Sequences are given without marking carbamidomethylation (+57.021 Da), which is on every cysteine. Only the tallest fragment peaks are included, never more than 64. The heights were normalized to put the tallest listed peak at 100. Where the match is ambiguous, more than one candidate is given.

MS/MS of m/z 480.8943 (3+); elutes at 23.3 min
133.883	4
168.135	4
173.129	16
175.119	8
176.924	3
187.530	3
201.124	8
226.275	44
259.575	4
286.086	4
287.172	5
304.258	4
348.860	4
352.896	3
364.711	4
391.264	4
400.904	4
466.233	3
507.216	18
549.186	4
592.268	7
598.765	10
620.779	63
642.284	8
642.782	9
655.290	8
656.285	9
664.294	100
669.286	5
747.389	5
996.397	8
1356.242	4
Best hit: ISGDFQ(-nh3)KGSYAER
How sure: very low, 35%
Runners-up: none
Annotation: 664.29 y12(2+), 620.78 y11(2+), 173.13 a2, 201.12 b2, 655.29 y12-H2O(2+), 175.12 y1, 592.27 y10(2+)

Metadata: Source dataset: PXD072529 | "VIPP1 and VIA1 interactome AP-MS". The study covers Synechocystis sp. PCC 6803 and Chlamydomonas reinhardtii. Conditions of this sample: extract: co-immunoprecipitation eluate, in-gel trypsin digest. Protein cleavage by trypsin. MS/MS fragmentation: HCD.